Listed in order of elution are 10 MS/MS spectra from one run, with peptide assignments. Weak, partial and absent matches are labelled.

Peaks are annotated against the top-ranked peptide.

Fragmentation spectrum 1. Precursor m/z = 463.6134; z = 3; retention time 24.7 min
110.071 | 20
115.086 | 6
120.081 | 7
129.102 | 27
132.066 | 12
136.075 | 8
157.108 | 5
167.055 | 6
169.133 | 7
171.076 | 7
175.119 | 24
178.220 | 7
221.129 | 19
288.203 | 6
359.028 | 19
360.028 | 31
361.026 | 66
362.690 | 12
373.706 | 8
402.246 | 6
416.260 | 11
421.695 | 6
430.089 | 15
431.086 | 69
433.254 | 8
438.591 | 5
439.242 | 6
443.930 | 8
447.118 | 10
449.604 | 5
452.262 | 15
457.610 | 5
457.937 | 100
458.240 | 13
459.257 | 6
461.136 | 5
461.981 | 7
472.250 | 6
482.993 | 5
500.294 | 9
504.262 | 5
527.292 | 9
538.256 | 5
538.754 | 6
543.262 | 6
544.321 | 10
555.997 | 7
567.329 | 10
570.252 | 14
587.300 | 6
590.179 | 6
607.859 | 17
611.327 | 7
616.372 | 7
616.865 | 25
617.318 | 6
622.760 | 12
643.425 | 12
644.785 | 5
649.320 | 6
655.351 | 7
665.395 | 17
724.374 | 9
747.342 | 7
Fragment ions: 175.119 [y_1] | 402.246 [y_3] | 643.425 [y_5] | 567.329 [y_9++] | 616.865 [y_10++] | 373.706 [b_6++] | 607.859 [b_10++] | 157.108 [y_1-H2O] | 120.081 [b_2-NH3++] | 457.610 [prec-H2O+++] | 457.937 [prec-NH3+++] | 136.075 [Imm-Y]
Best match: RVYNGRLKVQR
Posterior probability: 0.90
Also possible: n/a
Neutral mass: 1387.818 Da

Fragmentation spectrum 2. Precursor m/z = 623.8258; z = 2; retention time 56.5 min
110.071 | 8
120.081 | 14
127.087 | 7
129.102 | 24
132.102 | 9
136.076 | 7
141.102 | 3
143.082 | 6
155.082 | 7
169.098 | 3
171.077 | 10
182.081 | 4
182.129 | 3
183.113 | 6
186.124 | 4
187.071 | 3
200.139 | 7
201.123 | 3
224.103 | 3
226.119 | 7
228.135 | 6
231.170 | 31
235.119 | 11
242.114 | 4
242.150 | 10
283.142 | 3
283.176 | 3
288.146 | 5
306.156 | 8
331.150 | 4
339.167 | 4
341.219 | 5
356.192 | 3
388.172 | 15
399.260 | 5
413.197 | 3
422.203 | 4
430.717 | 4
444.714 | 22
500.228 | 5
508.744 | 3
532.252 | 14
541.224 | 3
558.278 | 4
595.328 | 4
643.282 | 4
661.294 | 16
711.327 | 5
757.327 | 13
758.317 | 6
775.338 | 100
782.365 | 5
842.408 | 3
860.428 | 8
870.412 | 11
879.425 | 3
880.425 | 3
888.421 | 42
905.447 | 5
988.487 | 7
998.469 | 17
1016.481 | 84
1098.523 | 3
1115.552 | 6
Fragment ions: 132.102 [y_1] | 231.170 [y_2] | 235.119 [b_2] | 306.156 [b_3] | 532.252 [b_5] | 661.294 [b_6] | 331.150 [b_6++] | 775.338 [b_7] | 388.172 [b_7++] | 888.421 [b_8] | 444.714 [b_8++] | 1016.481 [b_9] | 508.744 [b_9++] | 1115.552 [b_10] | 558.278 [b_10++] | 341.219 [y_3-H2O] | 288.146 [b_3-H2O] | 643.282 [b_6-H2O] | 757.327 [b_7-H2O] | 758.317 [b_7-NH3] | 870.412 [b_8-H2O] | 998.469 [b_9-H2O] | 500.228 [b_9-NH3++] | 1098.523 [b_10-NH3] | 860.428 [a_8] | 988.487 [a_9] | 141.102 [internal PA-CO] | 169.098 [internal PA] | 200.139 [internal NL-CO] | 228.135 [internal NL] | 242.150 [internal LQ] | 356.192 [internal NLQ] | 711.327 [internal PEENLQ] | 110.071 [Imm-H]
Best match: HPAPEENLQVL
Posterior probability: 0.98
Also possible: n/a
Neutral mass: 1245.637 Da

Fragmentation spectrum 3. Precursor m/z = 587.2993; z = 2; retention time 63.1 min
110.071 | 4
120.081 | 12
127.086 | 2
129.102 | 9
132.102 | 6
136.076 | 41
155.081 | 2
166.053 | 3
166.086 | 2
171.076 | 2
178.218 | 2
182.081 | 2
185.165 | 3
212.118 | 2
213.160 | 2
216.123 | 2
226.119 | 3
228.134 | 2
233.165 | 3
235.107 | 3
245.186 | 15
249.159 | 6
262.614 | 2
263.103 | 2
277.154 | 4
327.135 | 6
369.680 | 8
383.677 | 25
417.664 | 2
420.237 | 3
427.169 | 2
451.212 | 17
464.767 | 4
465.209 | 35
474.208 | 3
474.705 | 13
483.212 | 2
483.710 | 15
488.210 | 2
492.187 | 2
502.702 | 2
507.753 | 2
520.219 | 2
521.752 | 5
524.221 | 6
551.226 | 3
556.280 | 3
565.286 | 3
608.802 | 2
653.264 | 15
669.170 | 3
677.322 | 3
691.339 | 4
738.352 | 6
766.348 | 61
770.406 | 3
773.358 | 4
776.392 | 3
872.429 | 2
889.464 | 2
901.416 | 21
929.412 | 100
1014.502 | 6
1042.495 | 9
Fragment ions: 132.102 [y_1] | 245.186 [y_2] | 524.221 [b_4] | 262.614 [b_4++] | 653.264 [b_5] | 327.135 [b_5++] | 766.348 [b_6] | 383.677 [b_6++] | 929.412 [b_7] | 465.209 [b_7++] | 1042.495 [b_8] | 521.752 [b_8++] | 738.352 [a_6] | 901.416 [a_7] | 1014.502 [a_8] | 249.159 [internal LY-CO] | 277.154 [internal LY] | 110.071 [Imm-H] | 136.076 [Imm-Y]
Best match: HRDDELYIL
Posterior probability: 0.90
Also possible: n/a
Neutral mass: 1172.584 Da

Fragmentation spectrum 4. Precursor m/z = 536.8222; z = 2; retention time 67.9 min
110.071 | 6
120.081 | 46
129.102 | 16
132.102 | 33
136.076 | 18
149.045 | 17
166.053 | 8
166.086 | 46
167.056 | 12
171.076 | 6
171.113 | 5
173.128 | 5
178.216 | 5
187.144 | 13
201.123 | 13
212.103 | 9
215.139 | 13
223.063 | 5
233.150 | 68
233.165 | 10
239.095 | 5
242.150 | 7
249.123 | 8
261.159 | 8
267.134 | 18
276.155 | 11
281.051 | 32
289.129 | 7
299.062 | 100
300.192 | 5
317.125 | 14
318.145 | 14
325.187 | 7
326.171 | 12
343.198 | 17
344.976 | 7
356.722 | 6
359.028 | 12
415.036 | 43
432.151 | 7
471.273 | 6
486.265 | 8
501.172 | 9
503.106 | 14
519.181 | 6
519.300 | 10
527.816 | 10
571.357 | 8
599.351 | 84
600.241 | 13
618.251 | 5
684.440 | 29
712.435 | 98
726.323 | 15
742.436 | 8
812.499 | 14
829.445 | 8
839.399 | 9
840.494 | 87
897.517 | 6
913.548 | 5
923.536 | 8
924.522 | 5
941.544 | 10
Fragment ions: 132.102 [y_1] | 233.150 [y_2] | 486.265 [b_4] | 599.351 [b_5] | 712.435 [b_6] | 356.722 [b_6++] | 840.494 [b_7] | 941.544 [b_8] | 471.273 [b_8++] | 215.139 [y_2-H2O] | 343.198 [y_3-H2O] | 923.536 [b_8-H2O] | 924.522 [b_8-NH3] | 571.357 [a_5] | 684.440 [a_6] | 812.499 [a_7] | 913.548 [a_8] | 527.816 [prec-H2O++]
Best match: TRDLLIQTI
Posterior probability: 0.90
Also possible: n/a
Neutral mass: 1071.630 Da

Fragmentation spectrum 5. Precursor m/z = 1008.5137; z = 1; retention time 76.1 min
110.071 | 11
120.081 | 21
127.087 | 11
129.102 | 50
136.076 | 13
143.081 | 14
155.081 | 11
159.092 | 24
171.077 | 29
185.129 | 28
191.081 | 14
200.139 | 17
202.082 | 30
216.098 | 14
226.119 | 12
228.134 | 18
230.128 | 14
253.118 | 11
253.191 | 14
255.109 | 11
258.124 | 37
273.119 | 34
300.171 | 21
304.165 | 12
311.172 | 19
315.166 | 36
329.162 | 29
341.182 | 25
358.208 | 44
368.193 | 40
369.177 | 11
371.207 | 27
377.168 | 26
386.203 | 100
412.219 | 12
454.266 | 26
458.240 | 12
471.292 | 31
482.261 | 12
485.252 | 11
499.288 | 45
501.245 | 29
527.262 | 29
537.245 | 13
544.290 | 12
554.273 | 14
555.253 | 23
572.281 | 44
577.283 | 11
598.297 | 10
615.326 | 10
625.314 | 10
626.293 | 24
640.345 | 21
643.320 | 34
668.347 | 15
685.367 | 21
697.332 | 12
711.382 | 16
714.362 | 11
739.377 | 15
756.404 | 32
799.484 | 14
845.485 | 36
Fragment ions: 253.118 [y_2] | 185.129 [b_2] | 386.203 [b_4] | 499.288 [b_5] | 685.367 [b_6] | 756.404 [b_7] | 368.193 [b_4-H2O] | 369.177 [b_4-NH3] | 482.261 [b_5-NH3] | 668.347 [b_6-NH3] | 739.377 [b_7-NH3] | 358.208 [a_4] | 471.292 [a_5] | 255.109 [internal ASN-H2O] | 273.119 [internal ASN] | 315.166 [internal SNI] | 329.162 [internal WAA] | 371.207 [internal IWA] | 485.252 [internal NIWA] | 501.245 [internal SNIW] | 136.076 [Imm-Y] | 159.092 [Imm-W]
Best match: IASNIWAAY
Posterior probability: 0.95
Also possible: n/a
Neutral mass: 1007.506 Da

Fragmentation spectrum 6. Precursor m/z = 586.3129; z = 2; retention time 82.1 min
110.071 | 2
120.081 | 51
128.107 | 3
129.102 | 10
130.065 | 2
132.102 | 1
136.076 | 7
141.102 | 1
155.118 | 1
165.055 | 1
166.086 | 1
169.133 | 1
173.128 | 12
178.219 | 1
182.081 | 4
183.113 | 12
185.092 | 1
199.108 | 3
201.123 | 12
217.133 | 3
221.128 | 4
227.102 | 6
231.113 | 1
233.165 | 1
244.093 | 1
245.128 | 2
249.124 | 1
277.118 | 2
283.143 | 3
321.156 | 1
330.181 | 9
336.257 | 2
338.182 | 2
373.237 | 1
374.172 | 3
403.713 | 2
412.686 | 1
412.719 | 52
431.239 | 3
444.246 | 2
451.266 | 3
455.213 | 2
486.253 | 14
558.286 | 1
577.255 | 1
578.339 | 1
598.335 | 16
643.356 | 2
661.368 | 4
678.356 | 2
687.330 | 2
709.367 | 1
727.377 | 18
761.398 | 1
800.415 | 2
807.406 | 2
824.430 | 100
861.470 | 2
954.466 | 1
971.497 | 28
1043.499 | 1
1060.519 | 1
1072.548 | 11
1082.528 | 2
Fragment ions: 182.081 [y_1] | 338.182 [y_2] | 451.266 [y_3] | 598.335 [y_4] | 727.377 [y_5] | 824.430 [y_6] | 412.719 [y_6++] | 971.497 [y_7] | 486.253 [y_7++] | 1072.548 [y_8] | 201.123 [b_2] | 321.156 [y_2-NH3] | 709.367 [y_5-H2O] | 807.406 [y_6-NH3] | 403.713 [y_6-H2O++] | 954.466 [y_7-NH3] | 183.113 [b_2-H2O] | 330.181 [b_3-H2O] | 173.128 [a_2] | 199.108 [internal PE-CO] | 217.133 [internal FP-CO] | 221.128 [internal TF-CO] | 227.102 [internal PE] | 231.113 [internal TF-H2O] | 245.128 [internal FP] | 249.124 [internal TF] | 277.118 [internal EF] | 374.172 [internal FPE] | 643.356 [internal PEFLR] | 120.081 [Imm-F] | 136.076 [Imm-Y]
Best match: VTFPEFLRY
Posterior probability: 0.99
Also possible: n/a
Neutral mass: 1170.611 Da

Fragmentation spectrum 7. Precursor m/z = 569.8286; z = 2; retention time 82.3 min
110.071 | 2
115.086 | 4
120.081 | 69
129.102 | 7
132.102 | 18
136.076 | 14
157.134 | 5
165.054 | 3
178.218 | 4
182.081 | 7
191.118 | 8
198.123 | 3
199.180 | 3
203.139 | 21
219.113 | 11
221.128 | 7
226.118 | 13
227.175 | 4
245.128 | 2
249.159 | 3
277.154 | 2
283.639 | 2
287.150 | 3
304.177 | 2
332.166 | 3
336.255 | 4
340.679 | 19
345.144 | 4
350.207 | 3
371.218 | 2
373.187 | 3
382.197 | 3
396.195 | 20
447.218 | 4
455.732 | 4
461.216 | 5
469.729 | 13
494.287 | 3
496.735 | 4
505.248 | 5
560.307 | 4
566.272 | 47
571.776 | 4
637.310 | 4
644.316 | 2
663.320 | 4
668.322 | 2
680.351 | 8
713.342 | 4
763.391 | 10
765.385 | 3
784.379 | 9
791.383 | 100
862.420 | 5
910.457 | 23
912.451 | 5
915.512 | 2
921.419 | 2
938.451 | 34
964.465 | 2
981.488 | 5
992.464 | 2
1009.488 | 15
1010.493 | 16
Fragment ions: no assignments
Best match: none found
Neutral mass: 1137.643 Da

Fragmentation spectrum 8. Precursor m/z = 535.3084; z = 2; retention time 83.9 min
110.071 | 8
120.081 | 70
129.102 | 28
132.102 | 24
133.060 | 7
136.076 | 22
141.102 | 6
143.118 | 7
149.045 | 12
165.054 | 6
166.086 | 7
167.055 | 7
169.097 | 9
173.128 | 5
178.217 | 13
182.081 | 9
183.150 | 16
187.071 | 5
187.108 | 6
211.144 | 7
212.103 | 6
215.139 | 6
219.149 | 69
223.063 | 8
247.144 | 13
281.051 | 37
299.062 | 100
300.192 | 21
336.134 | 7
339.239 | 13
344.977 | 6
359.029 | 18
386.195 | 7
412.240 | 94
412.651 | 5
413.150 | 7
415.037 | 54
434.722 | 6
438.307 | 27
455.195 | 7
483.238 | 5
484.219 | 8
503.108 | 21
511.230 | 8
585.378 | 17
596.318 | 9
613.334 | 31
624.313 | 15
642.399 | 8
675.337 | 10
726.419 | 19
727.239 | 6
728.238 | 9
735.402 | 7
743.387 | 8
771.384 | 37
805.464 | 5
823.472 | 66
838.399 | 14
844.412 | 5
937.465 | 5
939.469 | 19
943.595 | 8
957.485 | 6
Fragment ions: 182.081 [y_1] | 613.334 [y_5] | 726.419 [y_6] | 823.472 [y_7] | 412.240 [y_7++] | 247.144 [b_2] | 585.378 [b_5] | 219.149 [a_2] | 339.239 [internal PLK] | 438.307 [internal PLKV] | 642.399 [internal PLKVFG] | 120.081 [Imm-F] | 136.076 [Imm-Y]
Best match: VFPLKVFGY
Posterior probability: 0.95
Also possible: n/a
Neutral mass: 1068.602 Da

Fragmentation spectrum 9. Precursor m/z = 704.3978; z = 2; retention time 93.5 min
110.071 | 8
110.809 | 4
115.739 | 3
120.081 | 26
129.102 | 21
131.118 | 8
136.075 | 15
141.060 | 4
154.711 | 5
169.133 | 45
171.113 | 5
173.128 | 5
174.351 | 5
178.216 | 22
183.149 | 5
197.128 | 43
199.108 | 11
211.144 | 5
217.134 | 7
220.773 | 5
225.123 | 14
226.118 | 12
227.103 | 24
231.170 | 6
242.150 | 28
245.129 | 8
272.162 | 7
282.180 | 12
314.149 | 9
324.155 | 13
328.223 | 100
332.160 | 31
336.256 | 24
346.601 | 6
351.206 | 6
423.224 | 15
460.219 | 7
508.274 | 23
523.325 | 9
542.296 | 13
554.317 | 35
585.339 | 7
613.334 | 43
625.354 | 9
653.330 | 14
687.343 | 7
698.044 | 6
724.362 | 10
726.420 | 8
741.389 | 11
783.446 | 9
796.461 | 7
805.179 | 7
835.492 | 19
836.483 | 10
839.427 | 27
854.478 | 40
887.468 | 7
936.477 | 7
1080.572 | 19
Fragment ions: 231.170 [y_2] | 328.223 [y_3] | 554.317 [y_5] | 625.354 [y_6] | 835.492 [y_8] | 242.150 [b_2] | 783.446 [b_7] | 854.478 [b_8] | 1080.572 [b_10] | 225.123 [b_2-NH3] | 653.330 [b_6-NH3] | 282.180 [internal PLA] | 314.149 [internal PFS-H2O] | 324.155 [internal PEP] | 332.160 [internal PFS] | 423.224 [internal PEPV] | 460.219 [internal QPFS] | 508.274 [internal PLAPE] | 542.296 [internal PFSPL] | 613.334 [internal PFSPLA] | 120.081 [Imm-F]
Best match: IQPFSPLAPEPVL
Posterior probability: 0.98
Also possible: n/a
Neutral mass: 1406.781 Da

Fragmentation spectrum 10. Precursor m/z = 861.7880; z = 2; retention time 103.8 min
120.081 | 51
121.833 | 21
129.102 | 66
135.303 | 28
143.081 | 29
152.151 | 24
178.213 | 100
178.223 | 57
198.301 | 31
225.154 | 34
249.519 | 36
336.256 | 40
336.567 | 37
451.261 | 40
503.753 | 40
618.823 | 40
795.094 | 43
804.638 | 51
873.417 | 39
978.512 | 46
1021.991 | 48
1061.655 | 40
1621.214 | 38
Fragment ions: no assignments
Best match: unknown
Neutral mass: 1721.561 Da

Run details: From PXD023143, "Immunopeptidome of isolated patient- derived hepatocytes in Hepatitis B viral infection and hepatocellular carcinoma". The biological source of the sample is Homo sapiens. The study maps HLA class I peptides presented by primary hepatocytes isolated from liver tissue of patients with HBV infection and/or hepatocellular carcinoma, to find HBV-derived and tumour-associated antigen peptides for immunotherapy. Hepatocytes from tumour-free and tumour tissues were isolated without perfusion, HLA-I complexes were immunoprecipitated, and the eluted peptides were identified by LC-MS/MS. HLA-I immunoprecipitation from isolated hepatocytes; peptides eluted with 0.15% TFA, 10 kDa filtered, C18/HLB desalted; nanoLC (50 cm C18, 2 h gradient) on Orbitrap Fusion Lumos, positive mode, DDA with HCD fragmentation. Experimental condition: extract: HLA-I bound peptides (immunoprecipitation). The spectra come from peptides that were not subjected to protease digestion. Fragment spectra were generated by HCD and measured on Orbitrap Fusion Lumos.